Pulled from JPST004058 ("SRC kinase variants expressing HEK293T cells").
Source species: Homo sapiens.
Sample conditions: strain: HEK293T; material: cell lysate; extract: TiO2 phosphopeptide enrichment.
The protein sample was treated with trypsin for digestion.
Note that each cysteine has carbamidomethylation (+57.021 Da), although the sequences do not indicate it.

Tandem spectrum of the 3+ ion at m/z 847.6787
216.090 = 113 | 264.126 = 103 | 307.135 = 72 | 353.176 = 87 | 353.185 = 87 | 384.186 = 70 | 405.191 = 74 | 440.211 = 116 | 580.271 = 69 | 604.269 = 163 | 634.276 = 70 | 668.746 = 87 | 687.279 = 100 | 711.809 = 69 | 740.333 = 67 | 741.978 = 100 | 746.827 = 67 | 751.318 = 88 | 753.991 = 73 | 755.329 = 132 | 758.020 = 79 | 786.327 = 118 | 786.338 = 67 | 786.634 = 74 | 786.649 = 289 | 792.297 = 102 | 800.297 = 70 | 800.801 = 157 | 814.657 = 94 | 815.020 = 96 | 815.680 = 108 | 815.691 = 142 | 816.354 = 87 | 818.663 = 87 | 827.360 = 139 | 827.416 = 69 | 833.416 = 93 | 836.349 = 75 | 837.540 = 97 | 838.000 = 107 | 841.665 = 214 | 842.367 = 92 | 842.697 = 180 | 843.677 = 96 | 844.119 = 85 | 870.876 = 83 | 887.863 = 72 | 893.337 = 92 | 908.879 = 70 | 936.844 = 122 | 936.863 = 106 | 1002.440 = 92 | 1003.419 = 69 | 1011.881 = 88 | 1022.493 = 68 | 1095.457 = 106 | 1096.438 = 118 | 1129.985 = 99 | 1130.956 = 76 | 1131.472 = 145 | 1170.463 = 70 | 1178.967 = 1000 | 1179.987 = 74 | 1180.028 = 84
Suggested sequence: SPPASSAASADQHSQSGSSS(+79.97)DNTER, probability 35% or SPPASSAASADQHSQSGSS(+79.97)SDNTER, probability 30% or SPPASSAASADQHSQSGS(+79.97)SSDNTER, probability 25%
The doubt is over which residue is modified.
Source protein: YY1-associated factor 2 (YAF2, Q8IY57)
Organism: Homo sapiens
Precursor neutral mass: 2540.014 Da
What each peak is under the best match: 1178.967 -> y23^2 | 841.665 -> prec-H2O^3 | 604.269 -> b13^2 | 827.360 -> b18^2 | 755.329 -> b16^2 | 936.844 -> y17^2 | 440.211 -> b5 | 687.279 -> y13-H3PO4^2 | 1129.985 -> y23-H3PO4^2 | 815.020 -> prec-H3PO4^3 | 893.337 -> y16^2 | 1011.881 -> b21^2 | 751.318 -> y14-H3PO4^2 | 353.185 -> b4 | 818.663 -> y24^3 | 870.876 -> b19^2 | 887.863 -> y17-H3PO4^2 | 634.276 -> y5 | 1170.463 -> y23-NH3^2 | 800.297 -> y14^2 | 580.271 -> b7-H2O | 711.809 -> b15^2 | 746.827 -> b16-NH3^2